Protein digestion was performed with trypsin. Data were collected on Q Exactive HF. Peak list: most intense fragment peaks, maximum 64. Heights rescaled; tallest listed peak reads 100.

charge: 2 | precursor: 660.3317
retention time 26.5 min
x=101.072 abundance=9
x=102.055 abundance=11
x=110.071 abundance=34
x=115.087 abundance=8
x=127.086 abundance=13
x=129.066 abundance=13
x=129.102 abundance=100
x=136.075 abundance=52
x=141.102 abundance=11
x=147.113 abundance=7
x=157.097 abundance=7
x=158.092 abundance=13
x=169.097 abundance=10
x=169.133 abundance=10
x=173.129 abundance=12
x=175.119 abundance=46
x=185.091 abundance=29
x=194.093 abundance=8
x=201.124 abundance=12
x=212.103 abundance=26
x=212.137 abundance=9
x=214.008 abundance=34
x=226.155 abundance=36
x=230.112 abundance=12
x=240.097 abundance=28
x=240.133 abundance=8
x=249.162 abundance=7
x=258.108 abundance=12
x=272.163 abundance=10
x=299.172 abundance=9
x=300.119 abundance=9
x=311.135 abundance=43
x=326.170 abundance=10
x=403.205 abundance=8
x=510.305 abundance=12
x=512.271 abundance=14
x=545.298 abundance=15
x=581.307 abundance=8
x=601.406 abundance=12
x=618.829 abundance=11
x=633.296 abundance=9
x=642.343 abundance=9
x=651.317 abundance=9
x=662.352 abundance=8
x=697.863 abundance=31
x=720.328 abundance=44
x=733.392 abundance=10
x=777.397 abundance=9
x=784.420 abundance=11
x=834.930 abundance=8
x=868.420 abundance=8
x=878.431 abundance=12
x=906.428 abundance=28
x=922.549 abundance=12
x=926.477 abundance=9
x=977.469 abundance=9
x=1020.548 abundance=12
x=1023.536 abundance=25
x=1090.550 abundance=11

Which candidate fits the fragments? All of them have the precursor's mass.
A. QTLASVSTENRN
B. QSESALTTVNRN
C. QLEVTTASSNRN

Answer: A
b and y ions matched in the spectrum: 7 for A, 1 for B and 1 for C.

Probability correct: 99%
Fragment matches: 720.328 -> y6 | 906.428 -> y8 | 212.103 -> b2-H2O | 230.112 -> b2 | 1090.550 -> y10 | 102.055 -> imm. E | 326.170 -> b3-NH3 | 633.296 -> y5 | 101.072 -> a1 | 977.469 -> y9 | 403.205 -> y3